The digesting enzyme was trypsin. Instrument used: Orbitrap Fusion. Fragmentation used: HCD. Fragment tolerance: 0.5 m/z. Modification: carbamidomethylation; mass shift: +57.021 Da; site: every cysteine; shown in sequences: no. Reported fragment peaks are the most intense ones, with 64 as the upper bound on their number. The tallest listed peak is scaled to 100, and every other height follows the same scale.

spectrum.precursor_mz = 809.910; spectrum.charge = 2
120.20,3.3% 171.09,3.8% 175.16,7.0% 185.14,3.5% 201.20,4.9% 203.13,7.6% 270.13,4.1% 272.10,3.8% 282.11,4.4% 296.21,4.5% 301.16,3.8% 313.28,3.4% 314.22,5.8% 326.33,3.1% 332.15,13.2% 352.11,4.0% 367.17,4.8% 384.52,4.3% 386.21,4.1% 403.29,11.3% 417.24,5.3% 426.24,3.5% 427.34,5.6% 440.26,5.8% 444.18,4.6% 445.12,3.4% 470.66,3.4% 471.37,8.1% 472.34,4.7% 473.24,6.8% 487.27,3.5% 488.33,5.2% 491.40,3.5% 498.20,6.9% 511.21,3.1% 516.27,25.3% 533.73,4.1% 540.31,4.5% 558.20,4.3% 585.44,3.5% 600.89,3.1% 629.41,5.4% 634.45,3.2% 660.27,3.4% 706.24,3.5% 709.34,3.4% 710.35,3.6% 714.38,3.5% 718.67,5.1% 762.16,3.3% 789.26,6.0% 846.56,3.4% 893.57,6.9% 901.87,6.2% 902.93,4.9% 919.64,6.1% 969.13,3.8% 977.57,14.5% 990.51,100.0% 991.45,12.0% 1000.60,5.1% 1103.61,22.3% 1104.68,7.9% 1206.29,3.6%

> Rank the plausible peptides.
AMEALLPALSMGMQR
Reliability: confident, 99%
Alternatives: n/a

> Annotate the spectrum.
185.14: b2-18, 203.13: b2, 314.22: b3-18, 332.15: b3, 403.29: b4, 417.24: y3-17, 473.24: y4-18, 488.33: a5, 491.40: y4, 498.20: b5-18, 516.27: b5, 629.41: b6, 709.34: y6, 990.51: y9, 991.45: y9 iso1, 1103.61: y10, 1104.68: y10 iso1

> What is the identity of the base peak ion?
At m/z 990.51 the ion is y9, which denotes the last 9 residues (PALSMGMQR), charge 1+.

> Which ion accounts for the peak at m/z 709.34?
The peak at m/z 709.34 is assigned to y6, which represents the last 6 residues (SMGMQR), charge 1+.

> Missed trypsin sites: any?
The peptide contains none.

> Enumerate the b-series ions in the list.
b2, b3, b4, b5 and b6.